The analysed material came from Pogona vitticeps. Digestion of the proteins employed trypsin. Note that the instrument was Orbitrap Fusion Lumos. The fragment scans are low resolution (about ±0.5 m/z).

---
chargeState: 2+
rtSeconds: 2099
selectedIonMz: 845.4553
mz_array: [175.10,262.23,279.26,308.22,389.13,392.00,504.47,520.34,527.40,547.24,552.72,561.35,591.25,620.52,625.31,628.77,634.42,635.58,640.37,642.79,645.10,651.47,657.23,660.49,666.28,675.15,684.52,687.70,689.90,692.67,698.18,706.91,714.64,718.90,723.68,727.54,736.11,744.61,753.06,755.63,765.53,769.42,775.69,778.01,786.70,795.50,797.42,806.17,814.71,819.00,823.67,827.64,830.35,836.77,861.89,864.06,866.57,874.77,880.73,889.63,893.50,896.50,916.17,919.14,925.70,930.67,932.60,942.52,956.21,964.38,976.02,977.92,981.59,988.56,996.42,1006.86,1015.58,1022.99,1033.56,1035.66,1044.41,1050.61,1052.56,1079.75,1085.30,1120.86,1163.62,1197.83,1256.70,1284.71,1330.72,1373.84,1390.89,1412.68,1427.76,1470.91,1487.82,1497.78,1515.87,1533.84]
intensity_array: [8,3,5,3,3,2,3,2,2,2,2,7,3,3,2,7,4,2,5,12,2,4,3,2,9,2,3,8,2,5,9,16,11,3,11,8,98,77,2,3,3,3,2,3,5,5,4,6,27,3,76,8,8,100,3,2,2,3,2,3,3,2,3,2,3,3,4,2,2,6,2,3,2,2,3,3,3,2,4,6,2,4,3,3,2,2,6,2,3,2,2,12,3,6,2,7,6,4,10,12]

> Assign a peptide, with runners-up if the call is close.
{"TTPPLQAKGRGSSFSR": "99%"}

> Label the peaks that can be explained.
precursor-H2O(2+)	836.77
y14(2+)	744.61
y13-NH3	1373.84
b15	1515.87
y11-NH3	1163.62
y6	640.37
b15-H2O	1497.78
b10-NH3	1033.56
b10	1050.61
y2	262.23
y10	1052.56
y13	1390.89

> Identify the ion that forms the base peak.
m/z 836.77, ion precursor-H2O(2+), the whole peptide after loss of water.

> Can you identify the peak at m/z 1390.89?
That's y13 at m/z 1390.89, in other words the last 13 residues (PLQAKGRGSSFSR), charge 1+.